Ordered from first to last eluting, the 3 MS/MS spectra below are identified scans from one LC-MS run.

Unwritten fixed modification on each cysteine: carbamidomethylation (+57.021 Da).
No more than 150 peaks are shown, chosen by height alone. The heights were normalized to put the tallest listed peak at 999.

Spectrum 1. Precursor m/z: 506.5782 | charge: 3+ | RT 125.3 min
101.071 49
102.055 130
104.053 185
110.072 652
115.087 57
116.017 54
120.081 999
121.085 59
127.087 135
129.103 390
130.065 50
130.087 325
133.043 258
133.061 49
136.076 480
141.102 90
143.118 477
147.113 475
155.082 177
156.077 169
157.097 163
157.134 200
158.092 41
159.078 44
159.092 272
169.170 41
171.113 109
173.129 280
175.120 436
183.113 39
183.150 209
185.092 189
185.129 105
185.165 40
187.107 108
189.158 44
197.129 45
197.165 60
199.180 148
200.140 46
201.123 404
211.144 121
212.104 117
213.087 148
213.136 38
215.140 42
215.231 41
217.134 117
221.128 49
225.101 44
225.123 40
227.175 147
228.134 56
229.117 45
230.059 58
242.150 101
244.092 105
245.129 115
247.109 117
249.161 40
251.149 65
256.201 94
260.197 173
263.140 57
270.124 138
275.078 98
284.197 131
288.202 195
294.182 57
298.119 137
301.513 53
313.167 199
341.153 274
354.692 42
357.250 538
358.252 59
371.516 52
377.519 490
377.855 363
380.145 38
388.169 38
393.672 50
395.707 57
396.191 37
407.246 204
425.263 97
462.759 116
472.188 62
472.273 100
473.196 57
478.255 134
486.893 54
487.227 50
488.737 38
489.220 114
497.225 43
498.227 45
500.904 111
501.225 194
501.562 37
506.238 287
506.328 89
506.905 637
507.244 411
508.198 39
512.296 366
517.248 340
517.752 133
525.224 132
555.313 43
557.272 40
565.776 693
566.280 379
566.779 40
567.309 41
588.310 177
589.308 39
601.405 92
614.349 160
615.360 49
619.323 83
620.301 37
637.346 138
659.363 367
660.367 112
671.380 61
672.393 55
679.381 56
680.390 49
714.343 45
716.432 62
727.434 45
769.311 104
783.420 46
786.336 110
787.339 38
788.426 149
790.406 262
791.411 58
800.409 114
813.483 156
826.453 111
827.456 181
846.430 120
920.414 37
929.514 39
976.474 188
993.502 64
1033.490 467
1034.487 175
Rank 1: CNIHFNLM[+15.9949]DPLK
P(correct): 0.99
Annotation:
120.081  imm(F)
565.776  y9^2
110.072  imm(H)
357.250  y3
147.113  y1
129.103  y1-H2O
566.280  y9^2+i
130.087  y1-NH3
133.043  a1
976.474  y8-NH3
104.053  imm(M)
260.197  y2
525.224  b4
846.430  y7
500.904  parent-NH3^3
786.336  b6
769.311  b6-NH3
472.273  y4
275.078  b2
619.323  y5
993.502  y8
121.085  imm(F)+i
358.252  y3+i
393.672  b6^2
497.225  a4
555.313  y5-CH4SO
566.779  y9^2+2i
557.272  y9-NH3^2
508.198  b4-NH3
929.514  y8-CH4SO
388.169  b3
787.339  b6+i
488.737  y8-NH3^2

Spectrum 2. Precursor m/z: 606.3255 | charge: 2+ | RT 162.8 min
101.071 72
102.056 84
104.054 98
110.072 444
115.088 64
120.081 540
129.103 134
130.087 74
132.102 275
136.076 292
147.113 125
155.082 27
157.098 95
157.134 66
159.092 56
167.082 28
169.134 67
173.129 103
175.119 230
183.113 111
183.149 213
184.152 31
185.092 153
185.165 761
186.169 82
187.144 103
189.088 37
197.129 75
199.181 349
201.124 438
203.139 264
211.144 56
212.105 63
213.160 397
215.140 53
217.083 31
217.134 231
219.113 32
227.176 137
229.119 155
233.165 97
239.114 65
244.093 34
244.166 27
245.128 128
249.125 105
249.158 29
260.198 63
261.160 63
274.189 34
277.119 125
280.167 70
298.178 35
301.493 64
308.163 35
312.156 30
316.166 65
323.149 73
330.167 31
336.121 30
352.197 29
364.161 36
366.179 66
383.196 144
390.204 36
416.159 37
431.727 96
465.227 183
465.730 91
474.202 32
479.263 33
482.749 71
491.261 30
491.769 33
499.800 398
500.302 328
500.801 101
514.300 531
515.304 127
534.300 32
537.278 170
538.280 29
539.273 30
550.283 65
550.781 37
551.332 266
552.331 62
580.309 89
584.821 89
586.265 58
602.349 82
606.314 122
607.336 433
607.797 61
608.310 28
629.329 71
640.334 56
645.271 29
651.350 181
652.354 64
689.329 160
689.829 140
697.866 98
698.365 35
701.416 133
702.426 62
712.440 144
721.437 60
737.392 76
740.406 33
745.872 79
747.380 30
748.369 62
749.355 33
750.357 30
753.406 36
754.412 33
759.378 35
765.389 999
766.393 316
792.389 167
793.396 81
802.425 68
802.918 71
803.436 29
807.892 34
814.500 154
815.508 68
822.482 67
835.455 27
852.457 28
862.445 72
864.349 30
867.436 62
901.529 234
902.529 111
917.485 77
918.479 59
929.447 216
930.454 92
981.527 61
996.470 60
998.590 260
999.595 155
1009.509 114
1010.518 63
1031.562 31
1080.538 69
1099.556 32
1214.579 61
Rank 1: DITIHANPFAL
P(correct): 0.99
Annotation:
765.389  b7
120.081  imm(F)
110.072  imm(H)
201.124  a2
766.393  b7+i
132.102  y1
203.139  y2
651.350  b6
229.119  b2
383.196  b7^2
1009.509  b9
431.727  b8^2
580.309  b5
737.392  a7
323.149  HAN internal
862.445  b8
1080.538  b10
316.166  PFA internal
652.354  b6+i
1010.518  b9+i
748.369  b7-NH3
330.167  b3
747.380  b7-H2O
312.156  b3-H2O
352.197  TIH internal
Likely co-fragmented peptide: VLLIYDGIHYDPLER [z=3] - y1 175.119, b2 213.160, y4 514.300, y5 629.329, y6 792.389, y7 929.447, y9 1099.556, y10 1214.579

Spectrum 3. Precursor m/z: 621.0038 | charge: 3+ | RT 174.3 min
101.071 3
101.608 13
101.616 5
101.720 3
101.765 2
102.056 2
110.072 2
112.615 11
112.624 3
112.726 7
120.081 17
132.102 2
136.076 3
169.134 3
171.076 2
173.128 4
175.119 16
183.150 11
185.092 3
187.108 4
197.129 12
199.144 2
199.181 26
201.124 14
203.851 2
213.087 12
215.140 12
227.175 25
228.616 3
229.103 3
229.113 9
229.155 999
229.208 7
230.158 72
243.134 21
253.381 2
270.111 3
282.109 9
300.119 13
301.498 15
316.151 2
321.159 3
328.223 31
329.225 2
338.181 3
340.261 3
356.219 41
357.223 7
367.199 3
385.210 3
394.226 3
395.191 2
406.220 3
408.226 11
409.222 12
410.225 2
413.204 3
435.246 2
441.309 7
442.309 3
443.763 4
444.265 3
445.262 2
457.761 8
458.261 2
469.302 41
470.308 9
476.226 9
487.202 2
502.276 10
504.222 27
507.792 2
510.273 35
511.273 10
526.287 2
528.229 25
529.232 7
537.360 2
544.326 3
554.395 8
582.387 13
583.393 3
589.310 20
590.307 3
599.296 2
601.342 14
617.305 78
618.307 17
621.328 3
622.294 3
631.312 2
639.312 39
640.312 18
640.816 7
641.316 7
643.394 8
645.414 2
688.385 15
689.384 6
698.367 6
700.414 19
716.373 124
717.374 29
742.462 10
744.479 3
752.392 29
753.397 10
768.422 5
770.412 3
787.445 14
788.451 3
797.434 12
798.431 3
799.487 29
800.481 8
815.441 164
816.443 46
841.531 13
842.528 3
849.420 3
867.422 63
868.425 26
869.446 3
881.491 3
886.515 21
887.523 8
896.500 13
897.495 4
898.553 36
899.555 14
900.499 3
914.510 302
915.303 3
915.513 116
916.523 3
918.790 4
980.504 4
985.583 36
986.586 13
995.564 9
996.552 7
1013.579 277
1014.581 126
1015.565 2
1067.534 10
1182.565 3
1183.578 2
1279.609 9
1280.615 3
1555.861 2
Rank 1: LLELIPDSIDLETAYR
P(correct): 0.90
Annotation:
867.422  y7
356.219  b3
469.302  b4
639.312  y5
510.273  y4
328.223  a3
752.392  y6
868.425  y7+i
199.181  a2
227.175  b2
640.312  y5+i
175.119  y1
582.387  b5
409.222  y3
753.397  y6+i
511.273  y4+i
1067.534  y9
1279.609  y11
470.308  b4+i
554.395  a5
641.316  y5+2i
441.309  a4
357.223  b3+i
980.504  y8
321.159  y2-NH3
136.076  imm(Y)
1182.565  y10
849.420  y7-H2O
881.491  b8
338.181  y2
583.393  b5+i
442.309  a4+i
1280.615  y11+i
631.312  y11-H2O^2
1183.578  y10+i
410.225  y3+i
329.225  a3+i
102.056  imm(E)

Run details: Digested with trypsin. Acquisition: HCD on Q Exactive.